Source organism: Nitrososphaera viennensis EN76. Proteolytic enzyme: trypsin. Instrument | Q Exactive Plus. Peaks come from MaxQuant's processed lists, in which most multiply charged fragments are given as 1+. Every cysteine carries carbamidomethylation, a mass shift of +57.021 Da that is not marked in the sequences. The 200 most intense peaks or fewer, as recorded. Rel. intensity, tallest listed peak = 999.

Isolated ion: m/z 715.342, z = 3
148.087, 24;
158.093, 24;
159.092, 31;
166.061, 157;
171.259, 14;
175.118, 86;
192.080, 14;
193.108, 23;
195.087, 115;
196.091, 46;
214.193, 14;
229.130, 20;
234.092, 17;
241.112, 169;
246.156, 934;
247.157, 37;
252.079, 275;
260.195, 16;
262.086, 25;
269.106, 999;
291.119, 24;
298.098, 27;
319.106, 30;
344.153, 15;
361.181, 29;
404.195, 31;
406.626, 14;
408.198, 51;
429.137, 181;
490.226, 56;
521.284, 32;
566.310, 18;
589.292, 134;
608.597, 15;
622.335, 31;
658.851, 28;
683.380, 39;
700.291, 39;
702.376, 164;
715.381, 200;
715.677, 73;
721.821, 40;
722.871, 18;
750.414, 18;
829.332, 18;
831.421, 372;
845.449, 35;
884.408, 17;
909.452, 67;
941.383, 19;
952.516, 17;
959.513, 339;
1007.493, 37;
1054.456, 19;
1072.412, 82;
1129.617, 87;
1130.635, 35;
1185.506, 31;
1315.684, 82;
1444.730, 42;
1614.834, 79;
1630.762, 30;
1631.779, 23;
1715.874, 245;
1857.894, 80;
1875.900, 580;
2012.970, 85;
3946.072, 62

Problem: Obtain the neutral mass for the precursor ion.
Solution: The calculation (m/z − 1.00728) × 3 returns 2143.004 Da.

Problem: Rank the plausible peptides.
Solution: MHCTGLEGEGIKEIVEDAR
Confidence in the match: 0.99
Alternatives: none

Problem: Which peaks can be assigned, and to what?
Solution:
158.093: y1-NH3
175.118: y1
229.130: y2-NH3
234.092: internal-CT-CO
241.112: a2
246.156: y2
247.157: y2 13C
262.086: internal-CT
269.106: b2
298.098: internal-HC
319.106: internal-CTG
344.153: y3-NH3
361.181: y3
429.137: b3
490.226: y4
589.292: y5
700.291: b6
702.376: y6
721.821: b13^2+
722.871: y13^2+
829.332: b7
831.421: y7
959.513: y8
1072.412: b10
1129.617: y10
1185.506: b11
1315.684: y12
1444.730: y13
1614.834: y15
1715.874: y16
1857.894: y17-H2O
1875.900: y17
2012.970: y18

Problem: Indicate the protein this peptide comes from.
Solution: Ferritin, Dps family protein (dps3, A0A060HM71), residues 55 to 73.

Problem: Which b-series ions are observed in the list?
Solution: b2, b3, b6, b7, b10, b11 and b13.

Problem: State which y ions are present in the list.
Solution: y1, y2, y3, y4, y5, y6, y7, y8, y10, y12, y13, y15, y16, y17 and y18.